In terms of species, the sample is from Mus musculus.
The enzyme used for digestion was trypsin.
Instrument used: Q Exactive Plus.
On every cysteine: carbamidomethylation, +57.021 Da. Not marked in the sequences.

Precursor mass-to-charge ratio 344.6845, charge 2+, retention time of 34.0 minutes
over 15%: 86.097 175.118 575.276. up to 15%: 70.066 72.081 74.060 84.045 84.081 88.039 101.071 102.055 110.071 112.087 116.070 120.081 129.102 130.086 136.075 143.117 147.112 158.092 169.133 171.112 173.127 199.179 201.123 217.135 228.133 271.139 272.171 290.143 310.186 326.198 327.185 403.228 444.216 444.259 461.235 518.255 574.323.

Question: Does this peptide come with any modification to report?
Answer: Nope.

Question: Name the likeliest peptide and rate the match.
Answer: LGDQAGK
Match confidence: probable

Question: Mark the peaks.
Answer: {"86.097": "immonium L/I", "575.276": "y6", "403.228": "y4", "518.255": "y5", "84.081": "immonium K-NH3", "147.112": "y1", "129.102": "y1-H2O", "143.117": "a2", "171.112": "b2", "130.086": "y1-NH3", "84.045": "immonium Q-NH3", "101.071": "immonium Q", "88.039": "immonium D"}

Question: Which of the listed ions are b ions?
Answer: b2.

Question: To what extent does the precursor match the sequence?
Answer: The calculated m/z is 344.6849, so the error is -1.0 ppm.

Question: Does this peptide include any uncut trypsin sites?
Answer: The peptide contains none.

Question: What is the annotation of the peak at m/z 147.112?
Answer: m/z 147.112 is assigned as y1, that is, the last residue (K), charge 1+.